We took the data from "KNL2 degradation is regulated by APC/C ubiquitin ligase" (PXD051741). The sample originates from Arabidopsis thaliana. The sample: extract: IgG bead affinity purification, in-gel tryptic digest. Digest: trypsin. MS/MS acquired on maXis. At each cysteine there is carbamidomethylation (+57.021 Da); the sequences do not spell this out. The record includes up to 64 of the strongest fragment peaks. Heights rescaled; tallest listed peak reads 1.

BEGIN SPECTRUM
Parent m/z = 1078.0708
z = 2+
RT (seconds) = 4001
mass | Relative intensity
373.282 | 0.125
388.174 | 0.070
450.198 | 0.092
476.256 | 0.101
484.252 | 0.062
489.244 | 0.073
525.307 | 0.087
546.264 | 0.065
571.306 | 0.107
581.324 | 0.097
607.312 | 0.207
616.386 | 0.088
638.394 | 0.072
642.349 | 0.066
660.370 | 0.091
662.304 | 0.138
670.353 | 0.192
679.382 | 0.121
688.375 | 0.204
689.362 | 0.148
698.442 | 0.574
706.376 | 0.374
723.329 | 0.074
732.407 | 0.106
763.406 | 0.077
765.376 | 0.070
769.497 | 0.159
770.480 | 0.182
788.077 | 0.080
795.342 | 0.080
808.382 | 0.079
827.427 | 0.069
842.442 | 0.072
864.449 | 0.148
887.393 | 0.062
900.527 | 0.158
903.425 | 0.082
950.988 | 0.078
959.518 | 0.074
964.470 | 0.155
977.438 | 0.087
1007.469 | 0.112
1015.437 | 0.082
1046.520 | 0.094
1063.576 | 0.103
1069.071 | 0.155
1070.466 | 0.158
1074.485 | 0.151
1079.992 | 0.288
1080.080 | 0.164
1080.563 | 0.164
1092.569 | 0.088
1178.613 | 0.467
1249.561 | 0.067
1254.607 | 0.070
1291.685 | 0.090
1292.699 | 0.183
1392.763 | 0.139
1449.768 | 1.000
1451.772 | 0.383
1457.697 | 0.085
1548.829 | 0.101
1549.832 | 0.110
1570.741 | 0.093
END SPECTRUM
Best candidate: ALAYSTVGTLDYMAPEVLLK
Probability correct: 99%
PTMs: none
Formula: C99H159N21O30S
Monoisotopic mass: 2154.1282 Da
Matched intensity: 47%
Bond coverage: 10 of 19
Neutral mass: 2154.127 Da
Residues the ladder does not order: A1-T6, P15-V17, L18-K20
Identified fragments:
- 373.282: y3
- 607.312: b6
- 688.375: b7-H2O
- 698.442: y6
- 706.376: b7
- 763.406: b8
- 769.497: y7
- 864.449: b9
- 900.527: y8
- 959.518: b10-H2O
- 1063.576: y9
- 1069.071: precursor-H2O 2+
- 1092.569: b11
- 1178.613: y10
- 1291.685: y11
- 1392.763: y12
- 1449.768: y13
- 1457.697: b14
- 1548.829: y14
- 1549.832: y14 iso1